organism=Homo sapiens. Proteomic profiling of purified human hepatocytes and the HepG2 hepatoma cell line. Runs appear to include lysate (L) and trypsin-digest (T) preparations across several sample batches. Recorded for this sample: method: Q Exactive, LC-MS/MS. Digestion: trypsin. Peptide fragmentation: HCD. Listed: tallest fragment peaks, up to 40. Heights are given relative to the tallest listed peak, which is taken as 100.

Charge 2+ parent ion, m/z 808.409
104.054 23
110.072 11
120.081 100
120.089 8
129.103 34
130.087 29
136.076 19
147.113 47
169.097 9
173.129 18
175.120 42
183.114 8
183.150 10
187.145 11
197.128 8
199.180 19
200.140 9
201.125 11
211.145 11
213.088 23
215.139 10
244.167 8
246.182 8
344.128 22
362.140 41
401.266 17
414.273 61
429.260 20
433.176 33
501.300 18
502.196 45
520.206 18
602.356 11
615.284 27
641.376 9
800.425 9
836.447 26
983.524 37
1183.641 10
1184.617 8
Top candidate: (ac)-TSMASLFSFTSPAVK (99%)
Elemental formula: C73H114N16O23S
Calculated monoisotopic mass: 1614.7963 Da
Backbone bonds with an ion: 10 of 14
Neutral mass: 1614.803 Da
Order taken from the database: T1-M3, S8-F9, P12-A13
Peak labels:
y1: 147.113
y2: 246.182
y4: 414.273
y5: 501.300
y6: 602.356
y8: 836.447
y9: 983.524
y11: 1183.641
b3: 362.140
b4: 433.176
b5: 520.206
y1-H2O: 129.103
y1-NH3: 130.087
b2-H2O: 213.088
b3-H2O: 344.128
b5-H2O: 502.196
b6-H2O: 615.284
internal-PA: 169.097
internal-SL-CO: 173.129
internal-SL-H2O: 183.114
internal-SL: 201.125
immonium M: 104.054
immonium F: 120.081